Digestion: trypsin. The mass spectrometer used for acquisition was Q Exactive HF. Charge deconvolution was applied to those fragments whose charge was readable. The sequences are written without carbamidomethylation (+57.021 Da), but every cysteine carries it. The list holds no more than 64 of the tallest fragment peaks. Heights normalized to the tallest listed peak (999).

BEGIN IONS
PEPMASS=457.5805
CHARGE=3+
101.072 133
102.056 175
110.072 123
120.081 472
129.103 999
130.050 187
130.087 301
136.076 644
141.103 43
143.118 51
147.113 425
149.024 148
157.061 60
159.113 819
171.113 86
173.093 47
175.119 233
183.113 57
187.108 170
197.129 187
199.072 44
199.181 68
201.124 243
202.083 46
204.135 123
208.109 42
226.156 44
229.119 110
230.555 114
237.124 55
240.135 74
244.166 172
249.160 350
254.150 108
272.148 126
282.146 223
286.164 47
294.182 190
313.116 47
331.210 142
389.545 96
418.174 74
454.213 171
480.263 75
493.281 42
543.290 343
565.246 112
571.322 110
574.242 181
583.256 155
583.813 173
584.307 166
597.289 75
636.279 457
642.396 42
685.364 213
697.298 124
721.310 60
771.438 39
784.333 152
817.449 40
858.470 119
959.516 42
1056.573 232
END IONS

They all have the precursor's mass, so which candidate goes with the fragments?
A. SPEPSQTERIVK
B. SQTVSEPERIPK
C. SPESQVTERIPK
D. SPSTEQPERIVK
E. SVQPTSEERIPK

E, peptide SVQPTSEERIPK.

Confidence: very high, 99%
Peak labels:
101.072  immonium Q
102.056  immonium E
129.103  y1-H2O
130.087  y1-NH3
147.113  y1
159.113  a2
187.108  b2
226.156  y2-H2O
244.166  y2
480.263  y8++
583.813  y10-H2O++
584.307  y10-NH3++
642.396  y5
771.438  y6
858.470  y7
959.516  y8
1056.573  y9